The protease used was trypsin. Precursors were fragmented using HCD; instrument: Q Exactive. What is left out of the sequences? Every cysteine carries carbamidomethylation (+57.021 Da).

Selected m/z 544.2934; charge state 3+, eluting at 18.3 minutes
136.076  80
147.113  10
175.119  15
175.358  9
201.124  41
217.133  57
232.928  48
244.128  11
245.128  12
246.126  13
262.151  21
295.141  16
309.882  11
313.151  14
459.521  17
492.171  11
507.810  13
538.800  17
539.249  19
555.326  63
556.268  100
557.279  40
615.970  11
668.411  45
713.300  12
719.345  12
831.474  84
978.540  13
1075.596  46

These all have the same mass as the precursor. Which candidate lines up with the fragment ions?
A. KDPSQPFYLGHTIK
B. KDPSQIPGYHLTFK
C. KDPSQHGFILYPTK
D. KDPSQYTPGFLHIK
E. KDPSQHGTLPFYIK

Choice A (KDPSQPFYLGHTIK). Count of matched b and y ions: 8 for A, 4 for B, 4 for C, 5 for D and 4 for E.

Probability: 0.99
Fragment annotation: immonium Y 136.076 | y1 147.113 | int(PF-CO) 217.133 | b2 244.128 | int(PF) 245.128 | int(PSQ-H2O) 295.141 | int(PSQ) 313.151 | b5-NH3 539.249 | y5 555.326 | b5 556.268 | y6 668.411 | y7 831.474 | y8 978.540 | y9 1075.596